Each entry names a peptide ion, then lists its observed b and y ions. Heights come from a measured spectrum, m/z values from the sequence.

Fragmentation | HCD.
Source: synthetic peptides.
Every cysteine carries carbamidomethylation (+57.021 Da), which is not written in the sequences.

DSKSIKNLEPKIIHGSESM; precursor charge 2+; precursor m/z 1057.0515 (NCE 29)
237.090, 3 [y2]; 331.161, 10 [b3]
418.193, 25 [b4]; 501.258, 2 [y9²⁺]
510.186, 5 [y5]; 531.277, 27 [b5]
647.245, 79 [y6]; 659.372, 19 [b6]
677.390, 2 [b12²⁺]; 760.329, 34 [y7]
773.415, 10 [b7]; 791.917, 6 [y14²⁺]
802.462, 81 [b14²⁺]; 830.973, 22 [b15²⁺]
848.459, 5 [y15²⁺]; 873.413, 14 [y8]
874.489, 26 [b16²⁺]; 886.499, 19 [b8]
891.975, 33 [y16²⁺]; 939.010, 61 [b17²⁺]
956.022, 16 [y17²⁺]; 982.526, 42 [b18²⁺]
999.538, 66 [y18²⁺]; 1015.542, 76 [b9]
1098.561, 100 [y10]; 1227.604, 21 [y11]
1240.690, 5 [b11]; 1340.688, 9 [y12]
1353.774, 13 [b12]; 1454.731, 17 [y13]
1466.858, 16 [b13]; 1582.826, 5 [y14]

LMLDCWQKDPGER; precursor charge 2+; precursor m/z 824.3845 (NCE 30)
175.119, 5 [y1]; 245.132, 10 [b2]
304.162, 1 [y2]; 358.216, 1 [b3]
361.183, 1 [y3]; 458.236, 100 [y4]
473.243, 2 [b4]; 508.251, 1 [y8²⁺]
573.263, 5 [y5]; 588.267, 9 [y9²⁺]
633.273, 1 [b5]; 645.780, 4 [y10²⁺]
701.358, 6 [y6]; 702.322, 10 [y11²⁺]
767.842, 5 [y12²⁺]; 819.353, 2 [b6]
829.416, 7 [y7]; 947.411, 3 [b7]
1015.496, 5 [y8]; 1075.506, 1 [b8]
1175.526, 4 [y9]; 1190.533, 33 [b9]
1290.553, 6 [y10]; 1403.637, 4 [y11]
1473.650, 1 [b12]

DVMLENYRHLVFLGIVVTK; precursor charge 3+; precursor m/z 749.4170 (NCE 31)
147.113, 51 [y1]; 215.103, 74 [b2]
248.160, 43 [y2]; 346.143, 37 [b3]
347.229, 25 [y3]; 446.297, 16 [y4]
579.772, 52 [b9²⁺]; 616.403, 27 [y6]
636.314, 61 [b10²⁺]; 685.848, 38 [b11²⁺]
729.487, 13 [y7]; 759.382, 26 [b12²⁺]
772.969, 10 [y13²⁺]; 815.924, 16 [b13²⁺]
829.991, 26 [y14²⁺]; 844.435, 57 [b14²⁺]
876.555, 39 [y8]; 894.512, 76 [y15²⁺]
900.977, 36 [b15²⁺]; 950.511, 12 [b16²⁺]
951.054, 57 [y16²⁺]; 975.624, 15 [y9]
1016.574, 100 [y17²⁺]; 1158.536, 15 [b9]

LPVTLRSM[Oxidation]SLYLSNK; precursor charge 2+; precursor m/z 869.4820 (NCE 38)
147.113, 53 [y1]; 211.144, 44 [b2]
261.156, 73 [y2]; 310.213, 11 [b3]
348.188, 100 [y3]; 411.260, 9 [b4]
461.272, 32 [y4]; 501.276, 25 [b9²⁺]
624.335, 8 [y5]; 680.445, 10 [b6]
1001.545, 36 [b9]; 1114.629, 14 [b10]
1277.692, 15 [b11]

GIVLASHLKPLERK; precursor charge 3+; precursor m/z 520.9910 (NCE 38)
147.113, 3 [y1]; 152.111, 1 [y2²⁺]
171.113, 73 [b2]; 270.181, 28 [b3]
303.214, 12 [y2]; 321.700, 6 [y5²⁺]
383.265, 1 [b4]; 385.748, 1 [y6²⁺]
432.257, 4 [y3]; 442.290, 1 [y7²⁺]
510.819, 26 [y8²⁺]; 545.341, 6 [y4]
554.335, 23 [y9²⁺]; 589.854, 41 [y10²⁺]
629.880, 1 [b12²⁺]; 642.393, 100 [y5]
646.396, 50 [y11²⁺]; 695.930, 30 [y12²⁺]
752.472, 2 [y13²⁺]; 770.488, 43 [y6]
791.477, 1 [b8]; 883.572, 28 [y7]
1020.631, 5 [y8]; 1107.663, 4 [y9]
1178.700, 5 [y10]; 1291.784, 1 [y11]

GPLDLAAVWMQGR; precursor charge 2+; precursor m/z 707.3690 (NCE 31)
155.081, 36 [b2]; 175.119, 9 [y1]
232.140, 7 [y2]; 268.166, 13 [b3]
360.199, 11 [y3]; 383.193, 38 [b4]
491.239, 18 [y4]; 496.277, 10 [b5]
567.314, 5 [b6]; 638.351, 6 [b7]
677.319, 53 [y5]; 737.419, 4 [b8]
776.387, 47 [y6]; 847.424, 81 [y7]
918.461, 100 [y8]; 1031.546, 37 [y9]
1146.572, 51 [y10]; 1259.656, 15 [y11]

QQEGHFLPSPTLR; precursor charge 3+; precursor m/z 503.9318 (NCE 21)
175.119, 1 [y1]; 243.655, 10 [y4²⁺]
257.124, 3 [b2]; 290.627, 1 [b5²⁺]
335.698, 65 [y6²⁺]; 364.162, 24 [b6²⁺]
389.251, 1 [y3]; 392.240, 4 [y7²⁺]
420.704, 36 [b7²⁺]; 469.230, 1 [b8²⁺]
486.303, 29 [y4]; 512.746, 2 [b9²⁺]
562.814, 4 [y10²⁺]; 573.336, 10 [y5]
580.247, 5 [b5]; 627.336, 11 [y11²⁺]
670.388, 100 [y6]; 691.365, 2 [y12²⁺]
727.316, 6 [b6]; 783.472, 4 [y7]
840.400, 9 [b7]

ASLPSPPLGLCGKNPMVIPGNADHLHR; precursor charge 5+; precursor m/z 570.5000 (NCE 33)
159.076, 4 [b2]; 175.119, 9 [y1]
272.160, 2 [b3]; 281.664, 3 [y4²⁺]
312.178, 7 [y2]; 339.178, 1 [y5²⁺]
339.506, 8 [y9³⁺]; 369.213, 1 [b4]
374.696, 1 [y6²⁺]; 425.262, 4 [y3]
431.718, 4 [y7²⁺]; 456.245, 2 [b5]
460.228, 9 [y8²⁺]; 486.254, 5 [y13³⁺]
508.755, 100 [y9²⁺]; 524.268, 1 [y14³⁺]
553.298, 3 [b6]; 562.321, 15 [y4]
565.297, 12 [y10²⁺]; 614.831, 4 [y11²⁺]
639.317, 2 [y17³⁺]; 650.351, 1 [b7]
677.348, 7 [y5]; 680.351, 2 [y12²⁺]
696.869, 4 [b14²⁺]; 728.878, 5 [y13²⁺]
745.395, 1 [b15²⁺]; 748.385, 3 [y6]
766.065, 1 [y21³⁺]; 798.416, 1 [y22³⁺]
810.915, 1 [b16²⁺]; 820.456, 2 [b9]
862.428, 3 [y7]; 919.449, 8 [y8]
958.473, 2 [y17²⁺]; 1016.502, 25 [y9]
1129.586, 2 [y10]; 1228.655, 1 [y11]

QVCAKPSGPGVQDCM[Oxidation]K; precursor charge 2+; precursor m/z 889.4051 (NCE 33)
228.134, 19 [b2]; 388.165, 26 [b3]
454.179, 20 [y3]; 459.202, 18 [b4]
569.206, 9 [y4]; 596.260, 5 [y11²⁺]
660.308, 8 [y12²⁺]; 697.264, 11 [y5]
775.842, 25 [y14²⁺]; 1007.428, 10 [y9]
1094.460, 6 [y10]; 1191.513, 100 [y11]
1319.608, 8 [y12]; 1324.631, 5 [b13]
1550.676, 6 [y14]